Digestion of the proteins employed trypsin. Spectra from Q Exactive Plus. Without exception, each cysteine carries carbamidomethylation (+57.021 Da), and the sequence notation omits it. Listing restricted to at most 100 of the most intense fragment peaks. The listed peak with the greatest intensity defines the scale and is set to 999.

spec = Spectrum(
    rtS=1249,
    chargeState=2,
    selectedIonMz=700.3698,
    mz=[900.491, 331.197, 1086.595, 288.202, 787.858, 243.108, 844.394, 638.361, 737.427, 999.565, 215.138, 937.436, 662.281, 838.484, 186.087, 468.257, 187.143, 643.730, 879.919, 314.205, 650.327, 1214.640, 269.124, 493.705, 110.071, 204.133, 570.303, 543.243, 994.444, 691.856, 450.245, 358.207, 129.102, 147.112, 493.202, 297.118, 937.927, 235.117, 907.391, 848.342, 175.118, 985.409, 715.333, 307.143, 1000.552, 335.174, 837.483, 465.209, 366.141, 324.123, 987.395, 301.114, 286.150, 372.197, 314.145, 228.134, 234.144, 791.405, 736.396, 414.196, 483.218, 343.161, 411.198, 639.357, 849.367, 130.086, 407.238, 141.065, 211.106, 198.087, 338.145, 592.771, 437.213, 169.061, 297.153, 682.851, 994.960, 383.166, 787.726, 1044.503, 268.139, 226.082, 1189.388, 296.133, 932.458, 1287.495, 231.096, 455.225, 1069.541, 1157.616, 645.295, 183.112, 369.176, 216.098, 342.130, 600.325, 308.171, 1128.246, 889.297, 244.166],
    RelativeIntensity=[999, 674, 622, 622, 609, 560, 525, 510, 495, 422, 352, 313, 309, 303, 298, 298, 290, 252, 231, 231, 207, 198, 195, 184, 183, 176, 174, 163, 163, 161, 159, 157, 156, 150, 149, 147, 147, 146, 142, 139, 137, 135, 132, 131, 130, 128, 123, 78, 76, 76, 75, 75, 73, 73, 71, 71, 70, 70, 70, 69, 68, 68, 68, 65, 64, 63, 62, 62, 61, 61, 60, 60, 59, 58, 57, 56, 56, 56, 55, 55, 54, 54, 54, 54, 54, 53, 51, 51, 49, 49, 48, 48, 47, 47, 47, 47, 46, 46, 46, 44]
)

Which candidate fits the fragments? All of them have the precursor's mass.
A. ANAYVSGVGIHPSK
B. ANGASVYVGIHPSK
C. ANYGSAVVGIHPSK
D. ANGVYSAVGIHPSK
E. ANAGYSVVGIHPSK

ANGASVYVGIHPSK, candidate B.

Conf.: very strong
Peaks accounted for: y(1) = 147.112; y(2) = 234.144; y(3) = 331.197; y(4) = 468.257; y(6) = 638.361; y(7) = 737.427; y(8) = 900.491; y(9) = 999.565; y(10) = 1086.595; y(11) = 1157.616; y(12) = 1214.640; b(2) = 186.087; b(3) = 243.108; b(4) = 314.145; b(11) = 1069.541; y(1)-H2O = 129.102; y(1)-NH3 = 130.086; y(4)-H2O = 450.245; b(2)-NH3 = 169.061; b(3)-NH3 = 226.082; b(4)-H2O = 296.133; b(4)-NH3 = 297.118; b(5)-H2O = 383.166; b(6)-NH3 = 483.218; b(7)-H2O = 645.295; a(4) = 286.150; precursor-NH3^2+ = 691.856; int(GAS-H2O) = 198.087; int(GAS) = 216.098; int(HP) = 235.117; int(GIH) = 308.171; int(VGIH) = 407.238; immonium H = 110.071
Likely interfering peptide: TIVVHADPDDMGK (2+), giving y(2) = 204.133; b(2) = 215.138; b(3) = 314.205; y(3) = 335.174; y(6) = 662.281; b(7) = 736.396; y(8) = 848.342; y(9) = 985.409